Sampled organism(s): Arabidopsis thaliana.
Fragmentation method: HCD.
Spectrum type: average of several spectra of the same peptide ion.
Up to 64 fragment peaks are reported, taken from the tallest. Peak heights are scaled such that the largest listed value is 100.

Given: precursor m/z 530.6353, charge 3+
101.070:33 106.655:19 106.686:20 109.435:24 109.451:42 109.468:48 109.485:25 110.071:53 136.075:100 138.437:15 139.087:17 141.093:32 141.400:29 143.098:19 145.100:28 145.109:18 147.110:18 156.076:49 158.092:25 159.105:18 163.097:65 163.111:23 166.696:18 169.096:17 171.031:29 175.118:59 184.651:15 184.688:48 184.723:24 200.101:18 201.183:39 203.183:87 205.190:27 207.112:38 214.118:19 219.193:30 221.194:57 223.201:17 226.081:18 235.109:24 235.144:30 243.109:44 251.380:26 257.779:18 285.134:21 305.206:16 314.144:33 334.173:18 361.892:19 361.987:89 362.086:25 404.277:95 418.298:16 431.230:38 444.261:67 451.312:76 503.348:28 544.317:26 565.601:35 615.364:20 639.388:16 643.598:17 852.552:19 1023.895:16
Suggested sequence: [iTRAQ8plex]-VVQTNEALGQAR, probability 0.90
Modifications: an iTRAQ 8-plex tag on the N-terminus; Bonds covered: 6 of 11; Residues whose order the peaks leave open: Q3-E6, G9-A11
Ions assigned: 175.118 (y(1)); 431.230 (y(4)); 544.317 (y(5)); 615.364 (y(6)); 404.277 (b(1)); 503.348 (b(2)); 158.092 (y(1)-NH3); 101.070 (imm. Q); 305.206 (cleaved tag)